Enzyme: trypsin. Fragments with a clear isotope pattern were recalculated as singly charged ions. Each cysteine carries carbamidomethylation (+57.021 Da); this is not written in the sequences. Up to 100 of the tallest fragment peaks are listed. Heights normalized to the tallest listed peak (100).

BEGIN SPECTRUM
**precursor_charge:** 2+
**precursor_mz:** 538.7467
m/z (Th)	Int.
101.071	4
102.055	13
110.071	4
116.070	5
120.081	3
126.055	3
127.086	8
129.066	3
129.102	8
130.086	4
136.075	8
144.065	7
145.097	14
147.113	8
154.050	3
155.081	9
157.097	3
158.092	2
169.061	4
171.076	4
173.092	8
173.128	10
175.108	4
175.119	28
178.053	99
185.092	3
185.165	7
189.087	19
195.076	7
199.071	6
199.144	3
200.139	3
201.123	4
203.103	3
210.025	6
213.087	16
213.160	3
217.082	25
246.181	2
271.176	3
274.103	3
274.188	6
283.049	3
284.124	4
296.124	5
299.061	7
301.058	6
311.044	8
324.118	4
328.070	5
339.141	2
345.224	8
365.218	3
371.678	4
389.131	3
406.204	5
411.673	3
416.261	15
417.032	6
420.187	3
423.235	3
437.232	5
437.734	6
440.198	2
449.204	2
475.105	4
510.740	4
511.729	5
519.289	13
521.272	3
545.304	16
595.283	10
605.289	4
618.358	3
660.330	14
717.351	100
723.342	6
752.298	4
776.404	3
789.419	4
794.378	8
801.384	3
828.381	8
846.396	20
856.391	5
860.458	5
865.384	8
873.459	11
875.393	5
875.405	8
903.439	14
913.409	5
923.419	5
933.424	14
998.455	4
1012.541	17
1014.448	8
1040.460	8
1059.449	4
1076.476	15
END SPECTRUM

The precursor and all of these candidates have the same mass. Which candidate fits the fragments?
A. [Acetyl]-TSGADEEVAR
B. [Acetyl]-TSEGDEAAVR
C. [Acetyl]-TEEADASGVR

Answer: B ([Acetyl]-TSEGDEAAVR). Number of matched b and y ions: 5 for A, 10 for B and 4 for C.

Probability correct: 0.99
Annotated peaks: 717.351 y7, 175.119 y1, 846.396 y8, 545.304 y5, 213.087 b2-H2O, 416.261 y4, 933.424 y9, 660.330 y6, 102.055 imm E, 345.224 y3, 828.381 y8-H2O, 144.065 b1, 274.188 y2, 116.070 a1, 203.103 a2, 274.103 int SEG, 389.131 int SEGD, 158.092 y1-NH3